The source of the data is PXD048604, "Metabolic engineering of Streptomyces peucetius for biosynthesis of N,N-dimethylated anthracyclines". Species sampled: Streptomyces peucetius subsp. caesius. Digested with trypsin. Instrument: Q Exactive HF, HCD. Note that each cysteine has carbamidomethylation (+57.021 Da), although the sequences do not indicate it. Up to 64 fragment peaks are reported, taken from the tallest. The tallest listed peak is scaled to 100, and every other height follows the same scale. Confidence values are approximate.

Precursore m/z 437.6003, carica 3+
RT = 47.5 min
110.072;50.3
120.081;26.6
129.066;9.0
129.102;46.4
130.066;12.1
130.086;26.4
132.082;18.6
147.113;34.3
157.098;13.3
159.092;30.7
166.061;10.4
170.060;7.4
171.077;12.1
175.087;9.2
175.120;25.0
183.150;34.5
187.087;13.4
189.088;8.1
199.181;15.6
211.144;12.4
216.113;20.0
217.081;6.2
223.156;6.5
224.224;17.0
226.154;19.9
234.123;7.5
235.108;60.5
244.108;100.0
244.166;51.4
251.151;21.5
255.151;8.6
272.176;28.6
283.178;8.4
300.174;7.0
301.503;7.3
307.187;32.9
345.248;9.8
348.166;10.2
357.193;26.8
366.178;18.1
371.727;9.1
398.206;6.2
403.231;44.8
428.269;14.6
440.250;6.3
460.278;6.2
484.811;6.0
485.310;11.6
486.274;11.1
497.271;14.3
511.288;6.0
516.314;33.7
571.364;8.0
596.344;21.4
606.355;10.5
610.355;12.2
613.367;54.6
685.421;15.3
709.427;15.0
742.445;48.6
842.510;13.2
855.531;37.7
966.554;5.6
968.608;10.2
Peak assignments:
y1 +K 147.113
y3 +VV 345.248
y4 +D 460.278
y6 +PK 685.421
y7 +G 742.445
y7^2+ 371.727
y8 +I 855.531
y8^2+ 428.269
y9 +I 968.608
y9^2+ 484.811
y11^2+ +GW 606.355
b2 +VG 157.098
b9 966.554
y1-NH3 130.086
a2 129.102
internal GPK 283.178
internal GWI 357.193
internal GPKD 398.206
internal PKDV 440.250
immonium W 159.092
Candidate: VGWIIGPKDVVK (prob. 99%)
PTMs: none
Elemental formula: C63H103N15O15
Theoretical neutral mass: 1309.7758 Da
Precursor error: +2.5 ppm
Explained intensity: 29%
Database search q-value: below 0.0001
Observed mass: 1309.779 Da